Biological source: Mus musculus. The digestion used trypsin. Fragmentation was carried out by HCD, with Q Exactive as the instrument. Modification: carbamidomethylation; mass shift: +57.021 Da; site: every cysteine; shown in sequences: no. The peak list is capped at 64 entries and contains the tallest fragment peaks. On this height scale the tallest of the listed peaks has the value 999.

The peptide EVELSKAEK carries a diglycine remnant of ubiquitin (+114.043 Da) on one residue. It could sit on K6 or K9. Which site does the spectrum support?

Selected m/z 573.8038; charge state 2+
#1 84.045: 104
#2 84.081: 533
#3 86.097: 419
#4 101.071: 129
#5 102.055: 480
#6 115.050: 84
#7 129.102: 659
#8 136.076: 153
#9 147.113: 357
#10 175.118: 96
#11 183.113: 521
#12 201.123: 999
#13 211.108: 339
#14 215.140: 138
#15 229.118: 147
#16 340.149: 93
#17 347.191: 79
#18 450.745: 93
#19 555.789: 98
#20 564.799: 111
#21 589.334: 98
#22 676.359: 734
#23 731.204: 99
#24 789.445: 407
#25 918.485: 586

EVELSK[GG]AEK, modified at K6. y1 at 147.113 and y3 at 347.191 will fit K6 but will not fit K9.

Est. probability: 0.99
Peak annotations:
* 84.045 = immonium E-H2O
* 84.081 = immonium K-NH3
* 86.097 = immonium L/I
* 102.055 = a1
* 129.102 = y1-H2O
* 147.113 = y1
* 201.123 = a2
* 211.108 = b2-H2O
* 229.118 = b2
* 340.149 = b3-H2O
* 347.191 = y3
* 450.745 = y7-H2O++
* 564.799 = parent-H2O++
* 589.334 = y4
* 676.359 = y5
* 789.445 = y6
* 918.485 = y7